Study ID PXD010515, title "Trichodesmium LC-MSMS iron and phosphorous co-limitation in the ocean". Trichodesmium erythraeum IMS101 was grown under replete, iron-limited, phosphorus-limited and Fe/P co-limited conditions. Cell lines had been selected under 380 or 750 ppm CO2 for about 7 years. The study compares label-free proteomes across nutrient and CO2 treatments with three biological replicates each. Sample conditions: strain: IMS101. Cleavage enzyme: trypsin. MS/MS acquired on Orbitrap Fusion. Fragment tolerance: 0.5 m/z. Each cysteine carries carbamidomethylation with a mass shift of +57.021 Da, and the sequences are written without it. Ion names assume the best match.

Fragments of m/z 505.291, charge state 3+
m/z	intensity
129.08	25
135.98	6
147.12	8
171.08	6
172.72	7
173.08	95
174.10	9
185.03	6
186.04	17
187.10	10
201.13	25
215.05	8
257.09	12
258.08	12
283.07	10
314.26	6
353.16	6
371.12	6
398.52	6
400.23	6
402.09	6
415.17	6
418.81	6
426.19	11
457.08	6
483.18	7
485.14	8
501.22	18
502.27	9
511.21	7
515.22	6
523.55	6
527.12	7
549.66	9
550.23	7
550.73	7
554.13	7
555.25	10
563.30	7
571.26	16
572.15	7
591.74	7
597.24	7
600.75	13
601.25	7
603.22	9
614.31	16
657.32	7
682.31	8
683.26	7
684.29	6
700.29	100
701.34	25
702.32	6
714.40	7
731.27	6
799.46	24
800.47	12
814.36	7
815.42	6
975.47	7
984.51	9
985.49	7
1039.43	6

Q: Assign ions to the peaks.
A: y1 at 147.12, y5 at 603.22, y6 at 700.29, y7 at 799.46, y7++ at 400.23, y9 at 984.51, y10++ at 550.23, y11++ at 600.75, y12++ at 657.32, b2 at 201.13, b3 at 314.26, b4 at 415.17, b8 at 814.36, y1-H2O at 129.08, y2-H2O at 257.09, y2-NH3 at 258.08, y6-H2O at 682.31, a2 at 173.08, b11-NH3++ or b11-H2O++ at 555.25, y6 iso1 at 701.34, y7 iso1 at 800.47, y9 iso1 at 985.49

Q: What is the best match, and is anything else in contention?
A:
#1 TVITDGKVPTNIQK [very high]

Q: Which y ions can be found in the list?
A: y1, y5, y6, y7, y9, y10, y11 and y12.